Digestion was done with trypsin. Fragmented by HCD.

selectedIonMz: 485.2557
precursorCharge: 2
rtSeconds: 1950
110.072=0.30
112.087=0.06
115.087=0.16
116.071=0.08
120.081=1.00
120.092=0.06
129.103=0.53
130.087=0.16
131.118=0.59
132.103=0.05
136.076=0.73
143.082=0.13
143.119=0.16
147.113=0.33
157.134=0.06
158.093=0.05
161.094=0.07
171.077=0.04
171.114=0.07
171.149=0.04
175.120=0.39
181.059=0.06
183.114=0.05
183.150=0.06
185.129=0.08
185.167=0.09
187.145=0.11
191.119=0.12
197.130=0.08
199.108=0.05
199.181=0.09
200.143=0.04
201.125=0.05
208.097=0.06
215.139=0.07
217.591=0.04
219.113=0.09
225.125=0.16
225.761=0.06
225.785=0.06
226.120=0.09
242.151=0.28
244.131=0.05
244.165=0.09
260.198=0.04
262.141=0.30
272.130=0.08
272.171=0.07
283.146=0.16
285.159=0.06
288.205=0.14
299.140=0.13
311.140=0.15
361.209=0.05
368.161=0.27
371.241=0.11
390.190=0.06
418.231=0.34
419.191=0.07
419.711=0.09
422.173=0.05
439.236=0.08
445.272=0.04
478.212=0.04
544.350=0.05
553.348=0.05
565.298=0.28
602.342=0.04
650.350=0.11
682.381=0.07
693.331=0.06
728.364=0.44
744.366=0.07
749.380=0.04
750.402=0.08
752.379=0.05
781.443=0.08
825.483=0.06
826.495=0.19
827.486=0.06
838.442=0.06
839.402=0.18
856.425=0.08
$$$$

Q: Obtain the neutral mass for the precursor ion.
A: It comes to 968.497 Da, via (m/z − 1.00728) × 2.

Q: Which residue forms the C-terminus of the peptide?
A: Lysine (K).

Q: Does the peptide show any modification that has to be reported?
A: No, none.

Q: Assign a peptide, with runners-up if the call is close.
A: LQYFGVDK
Reliability: 0.99

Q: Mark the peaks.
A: imm(F) = 120.081; y1-H2O = 129.103; y1-NH3 = 130.087; imm(Y) = 136.076; y1 = 147.113; b2-NH3 = 225.125; b2 = 242.151; y2-H2O = 244.131; y2 = 262.141; y3 = 361.209; YFG internal = 368.161; y4 = 418.231; FGVD internal = 419.191; y7-H2O++ = 419.711; y5 = 565.298; y6 = 728.364; y7-NH3 = 839.402; y7 = 856.425

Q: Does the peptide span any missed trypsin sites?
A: Zero.

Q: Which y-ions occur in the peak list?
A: y1, y2, y3, y4, y5, y6 and y7.